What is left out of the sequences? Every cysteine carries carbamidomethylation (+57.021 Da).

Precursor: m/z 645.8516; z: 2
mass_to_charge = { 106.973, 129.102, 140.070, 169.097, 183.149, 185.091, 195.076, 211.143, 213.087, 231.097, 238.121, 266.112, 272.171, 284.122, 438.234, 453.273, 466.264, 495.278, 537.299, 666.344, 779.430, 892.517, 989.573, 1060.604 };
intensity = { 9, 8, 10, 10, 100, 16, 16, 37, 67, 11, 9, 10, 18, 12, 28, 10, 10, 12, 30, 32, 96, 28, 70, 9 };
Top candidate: ETAPILEVYGAK - 99%
PTMs: none
Monoisotopic mass: 1289.6867 Da
Error: +1.5 ppm
Backbone bonds with an ion: 7 of 11
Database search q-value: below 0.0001
Measured neutral mass: 1289.689 Da
Peak assignments: 129.10 y1-H2O, 169.10 int AP, 183.15 int PI-CO, 211.14 int PI, 213.09 b2-H2O, 231.10 b2, 284.12 b3-H2O, 438.23 y4, 453.27 int PILE, 495.28 y9++, 537.30 y5, 666.34 y6, 779.43 y7, 892.52 y8, 989.57 y9, 1060.60 y10

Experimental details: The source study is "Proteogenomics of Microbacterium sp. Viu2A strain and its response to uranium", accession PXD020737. Species sampled: Microbacterium sp. Conditions of this sample: strain: Viu2A. Protease used: trypsin. Recorded on Q Exactive HF.